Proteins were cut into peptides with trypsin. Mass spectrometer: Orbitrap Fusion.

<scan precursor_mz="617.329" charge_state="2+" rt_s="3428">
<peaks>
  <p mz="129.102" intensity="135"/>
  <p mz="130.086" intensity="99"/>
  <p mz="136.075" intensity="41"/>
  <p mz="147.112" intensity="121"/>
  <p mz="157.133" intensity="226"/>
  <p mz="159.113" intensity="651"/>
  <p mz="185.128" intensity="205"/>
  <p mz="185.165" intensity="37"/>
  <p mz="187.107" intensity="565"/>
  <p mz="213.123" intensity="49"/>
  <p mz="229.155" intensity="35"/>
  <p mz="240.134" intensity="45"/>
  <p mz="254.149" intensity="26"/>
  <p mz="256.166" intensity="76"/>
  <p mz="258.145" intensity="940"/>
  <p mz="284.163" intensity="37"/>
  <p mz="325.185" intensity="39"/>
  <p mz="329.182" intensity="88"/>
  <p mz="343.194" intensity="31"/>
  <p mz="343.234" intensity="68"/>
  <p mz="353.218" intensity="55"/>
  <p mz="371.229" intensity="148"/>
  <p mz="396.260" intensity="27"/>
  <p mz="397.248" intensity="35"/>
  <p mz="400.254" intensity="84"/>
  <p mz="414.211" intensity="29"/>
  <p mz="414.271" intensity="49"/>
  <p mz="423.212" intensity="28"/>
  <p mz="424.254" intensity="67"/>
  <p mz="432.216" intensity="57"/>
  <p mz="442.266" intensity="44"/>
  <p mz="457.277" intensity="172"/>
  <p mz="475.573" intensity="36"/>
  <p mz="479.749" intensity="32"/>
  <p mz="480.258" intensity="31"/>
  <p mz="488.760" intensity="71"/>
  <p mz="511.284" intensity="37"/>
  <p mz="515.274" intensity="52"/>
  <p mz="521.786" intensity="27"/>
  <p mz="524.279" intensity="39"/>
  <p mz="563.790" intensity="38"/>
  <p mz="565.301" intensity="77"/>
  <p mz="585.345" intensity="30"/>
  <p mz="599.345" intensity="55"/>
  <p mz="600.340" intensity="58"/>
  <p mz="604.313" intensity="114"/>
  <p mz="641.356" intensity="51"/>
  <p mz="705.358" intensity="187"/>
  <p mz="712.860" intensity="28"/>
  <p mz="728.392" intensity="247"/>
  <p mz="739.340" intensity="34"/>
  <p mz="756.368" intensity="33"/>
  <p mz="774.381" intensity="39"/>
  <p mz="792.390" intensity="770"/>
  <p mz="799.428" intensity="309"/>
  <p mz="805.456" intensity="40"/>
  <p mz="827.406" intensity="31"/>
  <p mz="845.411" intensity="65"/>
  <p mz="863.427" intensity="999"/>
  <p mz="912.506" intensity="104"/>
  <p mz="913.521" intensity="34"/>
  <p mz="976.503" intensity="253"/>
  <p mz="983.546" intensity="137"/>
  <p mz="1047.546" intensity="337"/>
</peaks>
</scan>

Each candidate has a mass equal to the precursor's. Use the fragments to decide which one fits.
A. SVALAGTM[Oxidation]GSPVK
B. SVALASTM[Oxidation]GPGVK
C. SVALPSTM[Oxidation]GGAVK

B, sequence SVALASTM[Oxidation]GPGVK. Totals of matched b and y ions: 14 for A, 16 for B and 10 for C.

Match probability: 99%
Assignments: 129.102 -> y1-H2O, 130.086 -> y1-NH3, 147.112 -> y1, 157.133 -> internal AL-CO, 159.113 -> a2, 185.128 -> internal AL, 187.107 -> b2, 229.155 -> y2-NH3, 240.134 -> b3-H2O, 254.149 -> internal PGV, 256.166 -> internal ALA, 258.145 -> b3, 343.234 -> a4, 353.218 -> b4-H2O, 371.229 -> b4, 400.254 -> y4, 414.271 -> a5, 423.212 -> y9-H2O++, 424.254 -> b5-H2O, 432.216 -> y9++, 442.266 -> b5, 457.277 -> y5, 479.749 -> y10-H2O++, 488.760 -> y10++, 511.284 -> b6-H2O, 515.274 -> y11-H2O++, 524.279 -> y11++, 565.301 -> y12-NH3++, 604.313 -> y6, 641.356 -> y7-CH4SO, 705.358 -> y7, 728.392 -> y8-CH4SO, 774.381 -> y8-H2O, 792.390 -> y8, 799.428 -> y9-CH4SO, 845.411 -> y9-H2O, 863.427 -> y9, 976.503 -> y10, 983.546 -> y11-CH4SO, 1047.546 -> y11